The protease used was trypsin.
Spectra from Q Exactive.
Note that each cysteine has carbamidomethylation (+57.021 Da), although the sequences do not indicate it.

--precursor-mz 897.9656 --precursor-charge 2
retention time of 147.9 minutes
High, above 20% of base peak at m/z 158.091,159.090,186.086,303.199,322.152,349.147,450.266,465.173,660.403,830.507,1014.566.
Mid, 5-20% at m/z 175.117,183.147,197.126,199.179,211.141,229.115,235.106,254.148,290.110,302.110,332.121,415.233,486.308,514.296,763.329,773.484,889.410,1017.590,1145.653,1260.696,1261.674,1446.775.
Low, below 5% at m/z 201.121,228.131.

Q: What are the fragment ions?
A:
m/z 303.199: y3
m/z 450.266: y4
m/z 660.403: y6
m/z 773.484: y7
m/z 830.507: y8
m/z 1145.653: y10
m/z 1260.696: y11
m/z 1446.775: y12
m/z 186.086: b2
m/z 349.147: b3
m/z 763.329: b6
m/z 332.121: b3-NH3
m/z 158.091: a2
m/z 183.147: int. LP-CO
m/z 201.121: int. DL-CO
m/z 211.141: int. LP
m/z 229.115: int. DL
m/z 235.106: int. AY
m/z 302.110: int. WD
m/z 415.233: int. PLFG
m/z 465.173: int. YWD
m/z 514.296: int. PLFGV
m/z 159.090: imm(W)

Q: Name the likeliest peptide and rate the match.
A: NAYWDLW(+15.99)GLPLFGVK
Chance of being right: 0.90

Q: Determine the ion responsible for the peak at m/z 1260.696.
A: The annotation at m/z 1260.696 is y11, which stands for the last 11 residues (DLWGLPLFGVK), charge 1+.

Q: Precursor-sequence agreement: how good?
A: That is an error of +1.4 ppm, since the calculated m/z is 897.9643.

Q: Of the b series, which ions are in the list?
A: b2, b3 and b6.

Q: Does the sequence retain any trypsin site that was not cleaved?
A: Count: 0.